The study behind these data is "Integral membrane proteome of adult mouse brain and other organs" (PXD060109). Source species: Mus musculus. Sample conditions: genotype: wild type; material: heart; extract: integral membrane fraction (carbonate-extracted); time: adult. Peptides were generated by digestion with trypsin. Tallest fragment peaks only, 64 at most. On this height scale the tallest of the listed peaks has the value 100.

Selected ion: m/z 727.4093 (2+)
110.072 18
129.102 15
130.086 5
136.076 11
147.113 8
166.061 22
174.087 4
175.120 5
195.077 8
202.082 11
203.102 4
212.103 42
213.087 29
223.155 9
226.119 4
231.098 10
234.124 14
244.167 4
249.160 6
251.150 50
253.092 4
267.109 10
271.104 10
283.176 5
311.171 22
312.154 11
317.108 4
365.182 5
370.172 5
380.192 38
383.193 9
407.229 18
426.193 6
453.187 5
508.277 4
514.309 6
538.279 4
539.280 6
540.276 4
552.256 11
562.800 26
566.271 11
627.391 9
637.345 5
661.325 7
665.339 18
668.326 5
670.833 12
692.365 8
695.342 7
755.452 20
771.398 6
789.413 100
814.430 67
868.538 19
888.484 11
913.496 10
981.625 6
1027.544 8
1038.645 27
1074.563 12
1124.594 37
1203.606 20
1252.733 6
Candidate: NSS[Formyl]VGLIQLNRPK
Conf.: 0.40
Alternatives: something unlisted, probability 0.60
Measured neutral mass: 1452.804 Da
Explained peaks:
m/z 1038.645: y9+
m/z 755.452: y6+
m/z 868.538: y7+
m/z 129.102: y1-H2O+
m/z 202.082: b2+
m/z 627.391: y5+
m/z 147.113: y1+
m/z 981.625: y8+
m/z 514.309: y4+
m/z 1252.733: y11+
m/z 130.086: y1-NH3+
m/z 174.087: a2+
m/z 244.167: y2+
m/z 317.108: b3+